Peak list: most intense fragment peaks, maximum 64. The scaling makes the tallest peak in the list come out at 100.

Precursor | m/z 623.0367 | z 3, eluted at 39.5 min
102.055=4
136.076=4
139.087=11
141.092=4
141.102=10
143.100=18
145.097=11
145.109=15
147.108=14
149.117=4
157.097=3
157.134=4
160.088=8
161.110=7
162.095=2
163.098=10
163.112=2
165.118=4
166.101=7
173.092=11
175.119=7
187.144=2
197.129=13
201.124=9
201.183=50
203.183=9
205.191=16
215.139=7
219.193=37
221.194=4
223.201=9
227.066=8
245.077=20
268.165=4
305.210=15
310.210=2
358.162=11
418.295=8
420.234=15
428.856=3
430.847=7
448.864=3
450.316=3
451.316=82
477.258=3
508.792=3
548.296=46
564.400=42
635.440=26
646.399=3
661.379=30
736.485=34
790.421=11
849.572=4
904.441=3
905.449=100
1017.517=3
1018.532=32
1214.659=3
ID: [+304.2054]-DGAIEDIITALK[+304.2054]
Reliability: 99%
Mods: an iTRAQ 8-plex tag on the N-terminus and an iTRAQ 8-plex tag on K12
Elemental formula: C69[13C]14H143N19[15N]2O26
Calculated monoisotopic mass: 1866.0924 Da
Mass error: -2.2 ppm
Share of listed intensity explained: 63%
Bonds covered: 11 of 11
Protein: Formin-like 2b (A0A3Q1GWA5)
Protein's organism: Acanthochromis polyacanthus
Residues whose order the peaks leave open: none
Ion assignments:
- imm. E, 102.055
- internal TA-CO, 145.097
- internal TA, 173.092
- internal IT-CO, 187.144
- internal IT-H2O, 197.129
- internal IT, 215.139
- internal ED-H2O, 227.066
- internal ED, 245.077
- whole tag, 305.210
- internal IED, 358.162
- b1, 420.234
- y1, 451.316
- b2, 477.258
- b3, 548.296
- y2, 564.400
- y3, 635.440
- b4, 661.379
- y4, 736.485
- b5, 790.421
- y5, 849.572
- b6, 905.449
- b7, 1018.532
- b9-H2O, 1214.659

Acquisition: The sample under study is from Acanthochromis polyacanthus. Whole brain proteins from AllPrep flow-through, acetone precipitated, urea lysis, trypsin digestion, Sep-Pak desalting, iTRAQ 8-plex labelling of pooled samples, SCX fractionation into 15 fractions, nanoLC-MS/MS on Q Exactive HF, positive mode, top-10 HCD, three technical replicates. Recorded for this sample: material: whole brain; time: juvenile, 5 weeks old; extract: protein, tryptic peptides, SCX fractionated; mixed channels: control and elevated CO2 (short-term, long-term, inter-generational) for sensitive and tolerant parental phenotypes. Digestion protease: trypsin. Spectrometer: Q Exactive HF.